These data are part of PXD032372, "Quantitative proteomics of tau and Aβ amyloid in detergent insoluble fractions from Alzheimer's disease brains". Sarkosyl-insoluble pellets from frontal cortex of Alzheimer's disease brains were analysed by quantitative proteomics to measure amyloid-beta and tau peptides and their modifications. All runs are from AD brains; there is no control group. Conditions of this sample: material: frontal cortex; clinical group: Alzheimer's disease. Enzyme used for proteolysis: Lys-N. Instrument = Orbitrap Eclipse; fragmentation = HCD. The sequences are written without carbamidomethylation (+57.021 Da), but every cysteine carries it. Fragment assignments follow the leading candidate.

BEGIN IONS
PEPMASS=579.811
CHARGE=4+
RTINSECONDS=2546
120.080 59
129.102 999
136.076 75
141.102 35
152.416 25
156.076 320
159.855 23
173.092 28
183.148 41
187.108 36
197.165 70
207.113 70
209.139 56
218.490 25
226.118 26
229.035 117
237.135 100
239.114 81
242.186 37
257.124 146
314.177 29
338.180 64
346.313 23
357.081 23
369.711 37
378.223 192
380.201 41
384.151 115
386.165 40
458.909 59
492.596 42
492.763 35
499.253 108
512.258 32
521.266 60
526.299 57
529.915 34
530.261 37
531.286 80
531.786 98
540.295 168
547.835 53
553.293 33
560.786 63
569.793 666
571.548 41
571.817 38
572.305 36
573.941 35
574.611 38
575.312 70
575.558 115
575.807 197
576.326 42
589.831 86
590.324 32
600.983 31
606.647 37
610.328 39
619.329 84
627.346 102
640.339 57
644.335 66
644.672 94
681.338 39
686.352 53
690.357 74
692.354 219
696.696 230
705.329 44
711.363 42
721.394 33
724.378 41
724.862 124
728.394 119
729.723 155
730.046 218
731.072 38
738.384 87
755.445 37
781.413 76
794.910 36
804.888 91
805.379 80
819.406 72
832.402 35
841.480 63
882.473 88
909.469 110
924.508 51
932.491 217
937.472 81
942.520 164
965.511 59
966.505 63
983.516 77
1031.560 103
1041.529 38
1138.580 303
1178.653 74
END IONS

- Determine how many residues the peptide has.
  The peptide is 22 residues long.

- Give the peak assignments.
  y1 156.076, y2 257.124, y3 386.165, y4 499.253, y5 627.346, y5^2+ 314.177, y6 755.445, y6^2+ 378.223, y9^2+ 492.763, y10 1041.529, y10^2+ 521.266, y11 1138.580, y11^2+ 569.793, y11^3+ 380.201, y12^2+ 619.329, y13^3+ 458.909, y14^2+ 738.384, y14^3+ 492.596, y15^2+ 794.910, y17^2+ 909.469, y17^3+ 606.647, y18^3+ 644.335, y20^3+ 692.354, y21^3+ 730.046, b2 242.186, b7 728.394, b8 841.480, b9 942.520, b10^2+ 540.295, b11 1178.653, b11^2+ 589.831, b16^2+ 781.413, y2-18 239.114, y5-17 610.328, y6-17^2+ 369.711, y9-18 966.505, y10-18^2+ 512.258, y11-18^2+ 560.786, b3-18^2+ 141.102, b7-17 711.363, b9-18 924.508, b10-18^2+ 531.286, b10-17^2+ 531.786, precursor-18^4+ 575.312, precursor-17^4+ 575.558, int(HV-28) 209.139, int(HV) 237.135, int(THV) 338.180, int(PGGGN[Deamidated]) 384.151, precursor-17^4+ M+1 575.807, y18^3+ M+1 644.672

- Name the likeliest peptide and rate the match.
  KIGSLDNITHVPGGGN[Deamidated]KKIETH (0.85)

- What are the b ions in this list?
  b2, b7, b8, b9, b10, b11 and b16.

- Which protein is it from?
  Microtubule-associated protein tau (MAPT, P10636), residues 670 to 691.